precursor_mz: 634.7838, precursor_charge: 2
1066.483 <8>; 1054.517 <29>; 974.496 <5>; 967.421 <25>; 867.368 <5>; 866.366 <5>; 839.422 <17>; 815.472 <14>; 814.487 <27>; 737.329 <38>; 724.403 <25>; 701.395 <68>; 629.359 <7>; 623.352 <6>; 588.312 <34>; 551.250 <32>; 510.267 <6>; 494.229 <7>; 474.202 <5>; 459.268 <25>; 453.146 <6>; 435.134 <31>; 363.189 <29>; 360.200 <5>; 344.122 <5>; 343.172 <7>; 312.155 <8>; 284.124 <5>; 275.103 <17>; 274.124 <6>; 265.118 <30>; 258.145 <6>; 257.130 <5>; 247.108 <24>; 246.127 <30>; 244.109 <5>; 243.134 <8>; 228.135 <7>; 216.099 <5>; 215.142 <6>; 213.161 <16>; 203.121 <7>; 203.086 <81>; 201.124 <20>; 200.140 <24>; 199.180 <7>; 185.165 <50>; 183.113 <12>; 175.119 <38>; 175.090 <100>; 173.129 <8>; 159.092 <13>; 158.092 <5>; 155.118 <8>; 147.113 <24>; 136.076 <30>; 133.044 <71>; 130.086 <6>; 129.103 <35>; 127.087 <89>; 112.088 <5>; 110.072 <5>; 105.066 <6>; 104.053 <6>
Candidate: AMVTEWGMSEK
Confidence in the match: 0.99
Modified residues: none
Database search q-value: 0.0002
Source protein: Matrix AAA protease MAP-1 (map-1, Q7RVQ0)
Protein's organism: Neurospora crassa
Measured neutral mass: 1267.553 Da
Interpreted peaks: [(104.053, "imm. M"), (129.103, "y(1)-H2O+"), (130.086, "y(1)-NH3+"), (147.113, "y(1)+"), (159.092, "imm. W"), (175.090, "a(2)+"), (203.086, "b(2)+"), (258.145, "y(2)-H2O+"), (363.189, "y(3)+"), (474.202, "TEWG internal"), (494.229, "y(4)+"), (551.250, "y(5)+"), (737.329, "y(6)+"), (866.366, "y(7)+"), (867.368, "y(7)+ 13C"), (967.421, "y(8)+"), (1066.483, "y(9)+")]

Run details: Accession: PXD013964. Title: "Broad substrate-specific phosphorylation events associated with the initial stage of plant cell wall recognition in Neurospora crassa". Sample origin: Neurospora crassa. Recorded for this sample: strain: FGSC 2489; genotype: wild type; medium: Vogel's salts, pre-grown on 2% sucrose; treatment: cellobiose; dose: 0.5%; time: 2 minute. The proteins underwent trypsin digestion. Data acquired on Q Exactive.